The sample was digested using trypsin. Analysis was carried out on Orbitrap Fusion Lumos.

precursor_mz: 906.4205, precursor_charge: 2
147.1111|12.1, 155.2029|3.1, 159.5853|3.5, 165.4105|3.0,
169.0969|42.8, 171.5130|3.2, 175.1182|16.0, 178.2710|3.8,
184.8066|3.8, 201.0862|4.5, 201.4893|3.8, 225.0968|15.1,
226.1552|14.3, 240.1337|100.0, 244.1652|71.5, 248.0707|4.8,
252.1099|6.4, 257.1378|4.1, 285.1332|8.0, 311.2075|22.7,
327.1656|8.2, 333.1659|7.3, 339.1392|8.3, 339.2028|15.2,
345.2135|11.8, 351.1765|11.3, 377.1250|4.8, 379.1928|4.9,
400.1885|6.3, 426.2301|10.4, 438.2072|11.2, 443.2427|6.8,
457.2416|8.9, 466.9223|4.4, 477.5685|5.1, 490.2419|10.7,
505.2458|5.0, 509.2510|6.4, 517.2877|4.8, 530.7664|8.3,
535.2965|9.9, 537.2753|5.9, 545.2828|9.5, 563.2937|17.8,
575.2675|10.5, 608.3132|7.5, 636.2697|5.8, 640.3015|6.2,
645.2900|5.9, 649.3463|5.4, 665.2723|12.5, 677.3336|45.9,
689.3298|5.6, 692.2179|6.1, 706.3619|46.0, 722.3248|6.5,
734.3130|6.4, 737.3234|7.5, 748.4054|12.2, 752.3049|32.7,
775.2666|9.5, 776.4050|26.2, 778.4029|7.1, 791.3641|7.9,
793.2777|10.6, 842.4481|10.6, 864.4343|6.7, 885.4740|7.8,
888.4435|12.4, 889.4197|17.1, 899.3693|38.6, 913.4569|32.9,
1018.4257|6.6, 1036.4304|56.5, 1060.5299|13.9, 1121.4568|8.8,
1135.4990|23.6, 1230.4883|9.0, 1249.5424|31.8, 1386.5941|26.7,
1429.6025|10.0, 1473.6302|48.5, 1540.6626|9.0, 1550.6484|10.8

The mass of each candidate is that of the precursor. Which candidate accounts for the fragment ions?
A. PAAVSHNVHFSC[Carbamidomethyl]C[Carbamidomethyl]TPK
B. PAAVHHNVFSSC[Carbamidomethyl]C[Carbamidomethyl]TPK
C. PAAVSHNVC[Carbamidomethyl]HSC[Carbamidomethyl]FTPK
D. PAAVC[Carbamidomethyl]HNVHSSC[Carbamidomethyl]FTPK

Choice A (PAAVSHNVHFSC[Carbamidomethyl]C[Carbamidomethyl]TPK). Looking at matched b and y ions, we get 25 for A, 14 for B, 17 for C and 9 for D.

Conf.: 99%
What each peak is:
240.1337  b(3)+
244.1652  y(2)+
1036.4304  y(8)+
1473.6302  y(12)+
677.3336  b(7)+
169.0969  b(2)+
899.3693  y(7)+
913.4569  b(9)+
752.3049  y(6)+
1249.5424  y(10)+
1386.5941  y(11)+
776.4050  b(8)+
1135.4990  y(9)+
311.2075  a(4)+
563.2937  b(6)+
339.2028  b(4)+
225.0968  internal SH
226.1552  y(2)-H2O+
1060.5299  b(10)+
665.2723  y(5)+
748.4054  a(8)+
147.1111  y(1)+
345.2135  y(3)+
351.1765  internal HNV
438.2072  internal VSHN
1550.6484  b(14)-H2O+
426.2301  b(5)+
535.2965  a(6)+
545.2828  b(6)-H2O+
457.2416  b(9)++
339.1392  internal SHN
530.7664  b(10)++
285.1332  internal HF
737.3234  y(12)++
1018.4257  y(8)-H2O+
734.3130  b(13)++
252.1099  internal HN
645.2900  b(12)-H2O++
505.2458  y(4)+
248.0707  internal SC[Carbamidomethyl]
257.1378  internal HF-CO